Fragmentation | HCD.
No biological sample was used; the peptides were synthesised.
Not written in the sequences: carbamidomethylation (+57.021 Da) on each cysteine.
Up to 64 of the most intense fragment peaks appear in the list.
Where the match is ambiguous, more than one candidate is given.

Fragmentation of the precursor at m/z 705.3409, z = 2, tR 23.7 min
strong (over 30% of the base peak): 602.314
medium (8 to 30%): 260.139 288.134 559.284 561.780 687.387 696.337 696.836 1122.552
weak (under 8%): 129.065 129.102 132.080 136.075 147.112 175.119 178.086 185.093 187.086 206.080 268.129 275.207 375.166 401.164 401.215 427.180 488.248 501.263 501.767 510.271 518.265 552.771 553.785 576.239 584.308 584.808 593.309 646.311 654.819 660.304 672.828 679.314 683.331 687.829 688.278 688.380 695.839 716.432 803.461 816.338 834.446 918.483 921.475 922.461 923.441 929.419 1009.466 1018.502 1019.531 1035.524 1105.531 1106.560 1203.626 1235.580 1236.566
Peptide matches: {"TWSNSFKASPER": 0.99}
PTMs: none
Cleavages seen: 9 of 11
Measured neutral mass: 1408.667 Da
Ion assignments: 175.119: y1; 185.093: int SP; 260.139: a2; 288.134: b2; 375.166: b3; 401.215: y3; 488.248: y4; 518.265: y9 2+; 552.771: y10-H2O 2+; 559.284: y5; 561.780: y10 2+; 576.239: b5; 646.311: y11-NH3 2+; 654.819: y11 2+; 696.337: precursor-H2O 2+; 696.836: precursor-NH3 2+; 834.446: y7; 921.475: y8; 1009.466: b9; 1018.502: y9-NH3; 1035.524: y9; 1105.531: y10-NH3; 1122.552: y10; 1235.580: b11